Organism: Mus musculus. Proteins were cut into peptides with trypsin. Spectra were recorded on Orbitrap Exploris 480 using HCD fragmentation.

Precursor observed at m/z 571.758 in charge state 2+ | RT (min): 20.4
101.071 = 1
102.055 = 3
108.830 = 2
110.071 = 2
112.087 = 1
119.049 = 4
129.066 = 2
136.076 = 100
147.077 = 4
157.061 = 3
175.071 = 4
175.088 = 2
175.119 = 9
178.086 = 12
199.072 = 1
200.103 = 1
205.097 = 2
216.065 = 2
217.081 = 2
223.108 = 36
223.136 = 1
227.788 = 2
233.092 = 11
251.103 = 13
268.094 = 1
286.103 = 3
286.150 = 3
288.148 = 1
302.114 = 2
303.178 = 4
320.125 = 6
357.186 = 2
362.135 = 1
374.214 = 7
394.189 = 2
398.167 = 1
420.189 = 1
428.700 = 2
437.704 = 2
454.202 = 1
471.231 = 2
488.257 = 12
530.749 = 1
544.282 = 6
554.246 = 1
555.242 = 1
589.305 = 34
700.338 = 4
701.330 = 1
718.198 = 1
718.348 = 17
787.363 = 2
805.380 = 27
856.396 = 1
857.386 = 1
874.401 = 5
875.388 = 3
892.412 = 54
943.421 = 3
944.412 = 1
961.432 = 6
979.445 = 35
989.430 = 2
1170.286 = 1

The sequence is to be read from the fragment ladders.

The 2+ precursor at m/z 571.758 corresponds to a neutral mass of 1141.501 Da.

y series from the C-terminal end, starting value H2O + H+ (19.018):
y1 175.119: +156.101 = R
y2 303.178: +128.059 = Q
y3 374.214: +71.036 = A
y4 488.257: +114.043 = N
y5 589.305: +101.048 = T
y6 718.348: +129.043 = E
y7 805.380: +87.032 = S
y8 892.412: +87.032 = S
y9 979.445: +87.033 = S
Mass difference, last y ion to MH+: 163.06 = Y

YSSSETNAQR is the matched peptide, and its calculated mass is 1141.500 Da.

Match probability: 99%
Identified fragments: 101.071 -> immonium Q; 102.055 -> immonium E; 112.087 -> immonium R-NH3; 136.076 -> immonium Y; 147.077 -> SS-CO internal; 157.061 -> SS-H2O internal; 175.071 -> SS internal; 175.119 -> y1; 199.072 -> SE-H2O internal; 200.103 -> AQ internal; 217.081 -> SE internal; 223.108 -> a2; 233.092 -> b2-H2O; 251.103 -> b2; 286.150 -> y2-NH3; 303.178 -> y2; 320.125 -> b3-H2O; 357.186 -> y3-NH3; 374.214 -> y3; 394.189 -> y7-H2O^2+; 437.704 -> y8-H2O^2+; 471.231 -> y4-NH3; 488.257 -> y4; 589.305 -> y5; 700.338 -> y6-H2O; 718.348 -> y6; 787.363 -> y7-H2O; 805.380 -> y7; 874.401 -> y8-H2O; 875.388 -> y8-NH3; 892.412 -> y8; 961.432 -> y9-H2O; 979.445 -> y9